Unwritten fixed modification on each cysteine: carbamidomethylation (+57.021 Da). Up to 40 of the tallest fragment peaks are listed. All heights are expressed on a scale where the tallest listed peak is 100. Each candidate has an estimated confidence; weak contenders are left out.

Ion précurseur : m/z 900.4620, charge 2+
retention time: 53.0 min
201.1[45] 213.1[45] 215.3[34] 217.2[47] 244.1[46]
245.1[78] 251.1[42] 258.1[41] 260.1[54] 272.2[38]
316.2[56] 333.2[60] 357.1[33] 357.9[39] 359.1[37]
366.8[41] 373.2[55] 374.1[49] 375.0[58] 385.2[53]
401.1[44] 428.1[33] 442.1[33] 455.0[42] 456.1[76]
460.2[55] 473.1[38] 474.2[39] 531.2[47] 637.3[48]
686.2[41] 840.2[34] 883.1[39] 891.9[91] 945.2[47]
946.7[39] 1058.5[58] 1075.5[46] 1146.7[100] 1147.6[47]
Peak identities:
260.1  y2
373.2  y3
460.2  y4
531.2  y5
946.7  y9
1075.5  y10
1146.7  y11
333.2  b3
473.1  b5-H2O
474.2  y9²⁺ or b5-NH3
1147.6  y11 isotope
Shortlist:
1. QGFSAYAETNSLASLIK, high
Formula: C80H126N20O27
Mass error: -0.4 ppm
Intensity explained: 30%
Taxon: Bacillus subtilis
Precursor neutral mass: 1798.909 Da
Stretches of unproven order: Q1-F3, S4-Y6, T9-L12, I16-K17

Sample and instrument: The biological material was derived from Bacillus subtilis subsp. subtilis NCIB 3610 = ATCC 6051 = DSM 10. The sample: strain: NCIB 3610; material: pellicle biofilm cells; time: 32 h. Proteins were cut into peptides with trypsin. Precursor fragmentation: HCD. Expect fragment mass errors of up to 0.5 m/z.